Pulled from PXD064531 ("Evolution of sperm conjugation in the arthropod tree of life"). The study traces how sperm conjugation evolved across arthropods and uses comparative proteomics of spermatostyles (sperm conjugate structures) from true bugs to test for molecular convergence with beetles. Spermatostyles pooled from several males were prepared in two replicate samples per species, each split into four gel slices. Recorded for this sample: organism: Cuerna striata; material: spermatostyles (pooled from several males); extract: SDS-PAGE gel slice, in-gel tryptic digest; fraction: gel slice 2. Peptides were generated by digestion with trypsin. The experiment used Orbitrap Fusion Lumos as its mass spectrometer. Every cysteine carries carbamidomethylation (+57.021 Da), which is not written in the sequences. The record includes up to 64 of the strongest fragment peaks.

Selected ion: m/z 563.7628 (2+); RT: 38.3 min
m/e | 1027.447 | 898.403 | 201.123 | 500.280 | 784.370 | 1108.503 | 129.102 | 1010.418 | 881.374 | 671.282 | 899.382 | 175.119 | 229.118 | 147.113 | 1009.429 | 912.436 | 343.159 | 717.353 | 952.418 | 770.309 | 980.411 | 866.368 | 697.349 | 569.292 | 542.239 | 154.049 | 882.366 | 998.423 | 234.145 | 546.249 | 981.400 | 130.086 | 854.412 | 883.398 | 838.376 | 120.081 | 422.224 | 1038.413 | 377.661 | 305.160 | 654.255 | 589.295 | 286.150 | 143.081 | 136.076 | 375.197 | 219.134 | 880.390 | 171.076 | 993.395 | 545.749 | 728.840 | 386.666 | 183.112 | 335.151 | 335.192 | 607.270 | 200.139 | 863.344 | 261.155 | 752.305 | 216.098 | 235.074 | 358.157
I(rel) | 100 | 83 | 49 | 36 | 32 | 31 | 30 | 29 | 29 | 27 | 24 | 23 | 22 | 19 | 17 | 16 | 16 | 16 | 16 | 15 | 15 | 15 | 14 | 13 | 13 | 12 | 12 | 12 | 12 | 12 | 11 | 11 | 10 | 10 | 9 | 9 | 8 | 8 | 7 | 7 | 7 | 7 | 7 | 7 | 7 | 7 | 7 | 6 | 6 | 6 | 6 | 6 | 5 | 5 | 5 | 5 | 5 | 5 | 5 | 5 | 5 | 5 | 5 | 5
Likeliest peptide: VENLEMQNK + a sodium ion in place of a proton (+21.982 Da) (site open)
Certainty: very likely
Protein match: Uncharacterized protein (g.37650, A0A1B6GP07) | Residues: 100-108 | Observed mass: 1125.511 Da
Assignments: y_1 +K at 147.113; y_2 +N at 261.155; y_5 +E(na)MQ at 671.282; y_6 +L at 784.370; y_7 +N at 898.403; y_8 +E at 1027.447; b_2 +VE at 229.118; b_3 +N at 343.159; b_5 +LE(na) at 607.270; b_7 +MQ at 866.368; b_8 +N at 980.411; y_1-H2O at 129.102; y_1-NH3 at 130.086; y_5-NH3 at 654.255; y_7-H2O at 880.390; y_7-NH3 at 881.374; y_8-H2O at 1009.429; y_8-NH3 at 1010.418; a_2 at 201.123; a_7 at 838.376; a_8 at 952.418